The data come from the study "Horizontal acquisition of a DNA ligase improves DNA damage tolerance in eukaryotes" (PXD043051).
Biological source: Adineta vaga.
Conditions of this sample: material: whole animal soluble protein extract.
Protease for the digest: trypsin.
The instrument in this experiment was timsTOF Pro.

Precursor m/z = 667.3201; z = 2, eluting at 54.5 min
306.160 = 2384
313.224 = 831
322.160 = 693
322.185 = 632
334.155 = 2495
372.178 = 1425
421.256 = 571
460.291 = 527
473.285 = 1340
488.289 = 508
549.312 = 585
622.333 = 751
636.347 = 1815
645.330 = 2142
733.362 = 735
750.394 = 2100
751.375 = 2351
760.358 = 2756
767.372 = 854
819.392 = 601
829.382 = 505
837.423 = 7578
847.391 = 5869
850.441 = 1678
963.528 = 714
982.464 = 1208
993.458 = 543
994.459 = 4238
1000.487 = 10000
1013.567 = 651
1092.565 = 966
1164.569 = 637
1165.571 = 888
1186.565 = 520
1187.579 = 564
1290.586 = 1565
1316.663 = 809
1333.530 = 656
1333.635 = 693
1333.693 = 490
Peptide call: FWYSNSQVFR - 99%
Mods: none | Formula: C64H84N16O16 | Theoretical neutral mass: 1332.6251 Da | Precursor error: +0.4 ppm | Matched intensity: 46% | Measured neutral mass: 1332.626 Da | Residues whose order the peaks leave open: F9-R10
Fragment ions: [(1000.487, "y8"), (837.423, "y7"), (334.155, "b2"), (306.160, "a2"), (750.394, "y6"), (636.347, "y5"), (733.362, "y6-NH3"), (1333.635, "p"), (322.185, "y2"), (549.312, "y4"), (421.256, "y3"), (1187.579, "y9 M+1"), (1186.565, "y9")]